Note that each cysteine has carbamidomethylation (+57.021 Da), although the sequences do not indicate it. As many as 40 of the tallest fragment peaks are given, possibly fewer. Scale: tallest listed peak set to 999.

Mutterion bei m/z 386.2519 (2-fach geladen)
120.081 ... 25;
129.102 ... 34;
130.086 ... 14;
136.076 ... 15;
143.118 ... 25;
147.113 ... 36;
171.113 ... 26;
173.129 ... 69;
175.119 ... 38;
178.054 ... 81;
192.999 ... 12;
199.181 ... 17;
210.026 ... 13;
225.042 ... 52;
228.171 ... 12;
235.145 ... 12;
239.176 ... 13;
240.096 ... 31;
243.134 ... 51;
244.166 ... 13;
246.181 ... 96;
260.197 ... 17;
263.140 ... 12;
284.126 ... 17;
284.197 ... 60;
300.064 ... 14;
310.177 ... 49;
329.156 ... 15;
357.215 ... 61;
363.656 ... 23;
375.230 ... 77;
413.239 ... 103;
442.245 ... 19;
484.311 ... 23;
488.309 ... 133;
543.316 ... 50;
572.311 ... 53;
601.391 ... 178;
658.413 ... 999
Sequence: LGLLEVK
Posterior probability: 0.99
PTMs: none
Elemental formula: C36H66N8O10
Mass error: -1.2 ppm
Backbone bonds with an ion: 5 of 6
Taxon: Homo sapiens
Precursor neutral mass: 770.489 Da
Annotated peaks: 147.113 y1, 246.181 y2, 488.309 y4, 601.391 y5, 658.413 y6, 171.113 b2, 284.197 b3, 129.102 y1-18, 130.086 y1-17, 228.171 y2-18, 357.215 y3-18, 143.118 a2, 243.134 internal LE, 413.239 internal GLLE

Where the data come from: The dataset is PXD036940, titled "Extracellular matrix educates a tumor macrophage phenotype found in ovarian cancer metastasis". Sampled organism(s): Homo sapiens. The study asks whether the tumor extracellular matrix directly educates tumor-associated macrophage phenotypes in ovarian cancer omental metastasis. Patient metastatic tissues were decellularized, and their ECM composition was profiled by ECM-focused proteomics; these profiles were grouped into ECM composition groups and related to disease score and immune cell counts. Monocytes were then cultured on the decellularized tissues. Sample details: clinical group: ovarian cancer metastasis; extract: ECM enrichment, urea solubilization, trypsin digest. Peptides were generated by digestion with trypsin. Recorded on Q Exactive.